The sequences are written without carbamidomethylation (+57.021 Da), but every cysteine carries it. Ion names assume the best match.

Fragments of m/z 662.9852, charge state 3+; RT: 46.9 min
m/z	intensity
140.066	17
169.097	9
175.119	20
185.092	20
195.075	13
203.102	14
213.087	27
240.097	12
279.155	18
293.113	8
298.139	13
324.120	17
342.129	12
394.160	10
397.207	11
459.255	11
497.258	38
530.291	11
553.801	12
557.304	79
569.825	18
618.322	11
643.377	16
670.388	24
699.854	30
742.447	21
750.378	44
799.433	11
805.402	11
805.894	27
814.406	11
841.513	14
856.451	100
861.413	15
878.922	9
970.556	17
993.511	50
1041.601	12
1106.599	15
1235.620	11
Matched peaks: 175.119 y1 | 203.102 a2 | 213.087 b2-H2O | 279.155 y5++ | 293.113 YE internal | 342.129 b3-H2O | 394.160 TYE internal | 397.207 GELP internal | 497.258 y9++ | 553.801 y10++ | 557.304 y5 | 618.322 y11++ | 670.388 y6 | 699.854 y12++ | 750.378 y13++ | 799.433 y7 | 805.402 y14-H2O++ | 805.894 y14-NH3++ | 814.406 y14++ | 856.451 y8 | 878.922 y15++ | 993.511 y9 | 1106.599 y10
Call: ETEQTYELHGELPGIDR
Certainty: 0.99
Formula: C85H131N23O32; Share of listed intensity explained: 70%; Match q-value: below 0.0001; From protein: SHSP domain-containing protein (SMACR_04230, A0A8S8ZTD5); Residues: 62-78; Residues the ladder does not order: E1-T2, P13-D16

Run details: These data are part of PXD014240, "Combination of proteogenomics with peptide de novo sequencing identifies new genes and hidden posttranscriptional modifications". The sample was prepared from Sordaria macrospora. Sample conditions: strain: R19027 (wild type); genotype: wild type; genome: PRJNA391581; material: mycelium; time: 7 days; medium: BMM liquid medium; method: trypsin digestion, pH 8. Digested with trypsin.